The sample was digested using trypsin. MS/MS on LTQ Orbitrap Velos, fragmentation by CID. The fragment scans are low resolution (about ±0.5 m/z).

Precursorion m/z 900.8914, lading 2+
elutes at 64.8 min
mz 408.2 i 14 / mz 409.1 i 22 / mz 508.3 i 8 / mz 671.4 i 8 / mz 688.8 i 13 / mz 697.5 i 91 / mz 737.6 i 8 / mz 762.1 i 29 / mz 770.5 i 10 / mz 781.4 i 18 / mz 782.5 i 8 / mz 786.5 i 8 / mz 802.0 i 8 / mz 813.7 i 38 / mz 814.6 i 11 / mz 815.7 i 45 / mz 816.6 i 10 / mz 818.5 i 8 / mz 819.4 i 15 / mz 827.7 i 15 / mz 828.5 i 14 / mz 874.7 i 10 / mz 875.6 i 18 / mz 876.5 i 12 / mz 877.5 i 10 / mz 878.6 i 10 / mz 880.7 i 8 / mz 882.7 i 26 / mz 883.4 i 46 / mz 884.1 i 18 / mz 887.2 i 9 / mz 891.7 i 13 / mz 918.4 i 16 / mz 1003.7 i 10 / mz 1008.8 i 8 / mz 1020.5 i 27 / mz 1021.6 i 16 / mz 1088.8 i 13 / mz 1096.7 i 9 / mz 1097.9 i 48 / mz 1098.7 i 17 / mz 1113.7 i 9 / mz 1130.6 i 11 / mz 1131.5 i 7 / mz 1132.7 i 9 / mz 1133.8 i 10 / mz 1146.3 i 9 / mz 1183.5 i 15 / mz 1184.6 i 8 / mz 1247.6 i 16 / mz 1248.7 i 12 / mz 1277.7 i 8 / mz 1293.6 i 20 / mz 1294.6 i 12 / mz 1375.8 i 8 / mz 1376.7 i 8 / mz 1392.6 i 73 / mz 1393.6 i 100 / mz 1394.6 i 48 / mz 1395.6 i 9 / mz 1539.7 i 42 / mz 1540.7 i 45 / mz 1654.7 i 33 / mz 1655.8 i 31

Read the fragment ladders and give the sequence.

A neutral mass of 1799.768 Da follows from the precursor at m/z 900.8914 with charge 2+.

Reading from the C-terminal end, the y series starts at water plus a proton (19.018):
y ion 409.1: +390.1 = a stretch that the mass alone does not identify
y ion 508.3: +99.2 = V
y ion 671.4: +163.1 = Y
y ion 786.5: +115.1 = D
y ion 883.4: +96.9 = P
y ion 1020.5: +137.1 = H
y ion 1183.5: +163.0 = Y
y ion 1393.6: +210.1 = a gap, perhaps L/I + P
End of the y ladder to MH+: 407.2 = a stretch that the mass alone does not identify

Stepping through the b ions from the N-terminus, beginning from a proton (1.007):
b ion 408.2: +407.2 = a stretch that the mass alone does not identify
b ion 781.4: +373.2 = a stretch that the mass alone does not identify
b ion 918.4: +137.0 = H
b ion 1130.6: +212.2 = a gap, perhaps D + P, or L/I + V
b ion 1293.6: +163.0 = Y
b ion 1392.6: +99.0 = V
b ion 1539.7: +147.1 = F
b ion 1654.7: +115.0 = D
Difference between MH+ less water and the last b ion: 128.1 = K/Q

What the steps support is <407.2><210.1>YHPDYVFD(K/Q); they leave the rest open.

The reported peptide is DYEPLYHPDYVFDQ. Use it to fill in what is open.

DYE accounts for the 407.2 gap (calc. 407.133).
PL accounts for the 210.1 gap (calc. 210.137).
Calculated mass 1799.768 Da; observed 1799.768 Da.

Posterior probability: 0.99
Marked peaks: 409.1 = y3+, 508.3 = y4+, 671.4 = y5+, 786.5 = y6+, 883.4 = y7+, 1020.5 = y8+, 1183.5 = y9+, 1393.6 = y11+, 697.5 = y11++, 762.1 = y12++, 408.2 = b3+, 781.4 = b6+, 918.4 = b7+, 1130.6 = b9+, 1293.6 = b10+, 1392.6 = b11+, 1539.7 = b12+, 770.5 = b12++, 1654.7 = b13+, 782.5 = b6+ 13C, 1021.6 = y8+ 13C, 1131.5 = b9+ 13C, 1184.6 = y9+ 13C, 1294.6 = b10+ 13C, 1394.6 = y11+ 13C, 1540.7 = b12+ 13C, 1655.8 = b13+ 13C